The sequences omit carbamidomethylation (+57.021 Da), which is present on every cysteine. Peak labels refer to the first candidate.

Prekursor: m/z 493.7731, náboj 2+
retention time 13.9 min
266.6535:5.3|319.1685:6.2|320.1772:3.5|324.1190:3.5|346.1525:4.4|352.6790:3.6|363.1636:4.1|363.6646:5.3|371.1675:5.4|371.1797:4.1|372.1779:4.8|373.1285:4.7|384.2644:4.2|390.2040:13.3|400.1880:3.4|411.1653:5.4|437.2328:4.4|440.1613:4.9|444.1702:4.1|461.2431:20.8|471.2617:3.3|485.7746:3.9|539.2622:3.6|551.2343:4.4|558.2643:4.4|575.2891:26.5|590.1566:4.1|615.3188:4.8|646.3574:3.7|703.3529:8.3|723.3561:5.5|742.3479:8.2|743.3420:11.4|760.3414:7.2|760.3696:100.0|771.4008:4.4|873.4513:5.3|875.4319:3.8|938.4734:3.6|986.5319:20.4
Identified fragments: 319.1685: y3+, 371.1675: int. GQNA, 372.1779: y8-NH3++, 390.2040: y4+, 437.2328: y9++, 461.2431: y5+, 558.2643: y6-NH3+, 575.2891: y6+, 703.3529: y7+, 742.3479: y8-H2O+, 743.3420: y8-NH3+, 760.3696: y8+, 873.4513: y9+, 986.5319: parent+
Assignment: LIGQNAASGR
Posterior probability: 0.75
Other possibilities: LLGQNAASGR [0.20]
Measured neutral mass: 985.532 Da

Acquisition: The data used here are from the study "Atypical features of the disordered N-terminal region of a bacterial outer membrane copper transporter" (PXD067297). Taxonomy: Caulobacter vibrioides NA1000. Proteins were subjected to digestion with trypsin. Note that the instrument was timsTOF Pro.